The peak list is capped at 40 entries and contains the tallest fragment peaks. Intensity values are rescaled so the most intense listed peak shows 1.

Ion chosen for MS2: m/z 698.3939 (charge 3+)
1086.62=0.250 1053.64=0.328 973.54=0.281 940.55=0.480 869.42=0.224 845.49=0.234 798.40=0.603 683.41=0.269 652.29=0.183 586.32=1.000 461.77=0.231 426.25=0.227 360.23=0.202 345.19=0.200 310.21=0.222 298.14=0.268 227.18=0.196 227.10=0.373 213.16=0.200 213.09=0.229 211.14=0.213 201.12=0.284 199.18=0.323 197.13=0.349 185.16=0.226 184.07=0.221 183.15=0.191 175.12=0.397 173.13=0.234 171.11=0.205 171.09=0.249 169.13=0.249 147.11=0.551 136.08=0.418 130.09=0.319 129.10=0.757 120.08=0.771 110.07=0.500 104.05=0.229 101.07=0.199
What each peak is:
  147.11 y1
  360.23 y4
  586.32 y6
  798.40 y8
  683.41 b7
  940.55 b10
  1053.64 b11
  973.54 b21(2+)
  129.10 y1-H2O
  130.09 y1-NH3
  201.12 y2-NH3
  426.25 b9-H2O(2+)
  461.77 b10-H2O(2+)
  298.14 int PEA
Leading candidate: KLDGVAVVSALVAAPDPEAAAK isolated at M+1 [90%]
Chemical formula: C93H158N24O30 | Monoisotopic mass: 2091.1576 Da | Measured neutral mass: 2092.160 Da (M+1 peak) | Residues the ladder does not order: K1-V7, V8-A10, V12-A14, P15-D16, P17-E18

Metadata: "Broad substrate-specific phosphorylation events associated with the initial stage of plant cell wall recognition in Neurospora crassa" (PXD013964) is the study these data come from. The biological source of the sample is Neurospora crassa. The sample: strain: FGSC 2489; genotype: wild type; medium: Vogel's salts, pre-grown on 2% sucrose; treatment: glucomannodextrins; dose: 2 mM; time: 2 minute. The enzyme used for digestion was trypsin. Mass spectrometer: Q Exactive.